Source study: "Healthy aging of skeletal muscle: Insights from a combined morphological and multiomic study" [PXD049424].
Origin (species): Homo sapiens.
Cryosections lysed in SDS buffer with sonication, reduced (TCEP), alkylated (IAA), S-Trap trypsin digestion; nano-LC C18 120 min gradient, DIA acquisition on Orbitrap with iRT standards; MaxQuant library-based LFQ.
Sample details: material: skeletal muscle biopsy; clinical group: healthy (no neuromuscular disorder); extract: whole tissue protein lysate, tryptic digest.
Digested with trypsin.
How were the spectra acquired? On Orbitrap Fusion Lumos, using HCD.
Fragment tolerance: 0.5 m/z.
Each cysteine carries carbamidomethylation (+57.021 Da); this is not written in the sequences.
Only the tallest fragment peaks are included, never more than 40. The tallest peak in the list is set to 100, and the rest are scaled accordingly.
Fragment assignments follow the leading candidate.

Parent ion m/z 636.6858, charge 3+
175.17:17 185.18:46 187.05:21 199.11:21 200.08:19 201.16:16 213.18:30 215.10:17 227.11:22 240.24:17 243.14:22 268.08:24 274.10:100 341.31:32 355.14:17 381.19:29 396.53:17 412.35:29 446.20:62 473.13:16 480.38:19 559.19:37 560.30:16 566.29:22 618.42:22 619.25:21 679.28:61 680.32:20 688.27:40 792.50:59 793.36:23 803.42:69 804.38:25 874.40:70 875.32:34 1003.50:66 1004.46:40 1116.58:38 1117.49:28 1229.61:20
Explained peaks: [(175.17, "y1"), (274.10, "y2"), (446.20, "y4"), (688.27, "y6"), (803.42, "y7"), (874.40, "y8"), (1003.50, "y9"), (1116.58, "y10"), (1229.61, "y11"), (213.18, "b2"), (341.31, "b3"), (412.35, "b4"), (566.29, "b6"), (679.28, "b7"), (792.50, "b8"), (185.18, "a2"), (559.19, "y5 or y10++"), (680.32, "b7 13C"), (793.36, "b8 13C"), (804.38, "y7 13C"), (875.32, "y8 13C"), (1004.46, "y9 13C"), (1117.49, "y10 13C")]
Assignment: VIQAPGIIIEADEIGDVR (99%)
Chemical formula: C84H142N22O28
Intensity explained: 74%
Bonds covered: 13 of 17
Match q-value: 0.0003
From protein: Xin actin-binding repeat-containing protein 2 (XIRP2, A4UGR9)
Position in protein: 1389-1406
Measured neutral mass: 1907.036 Da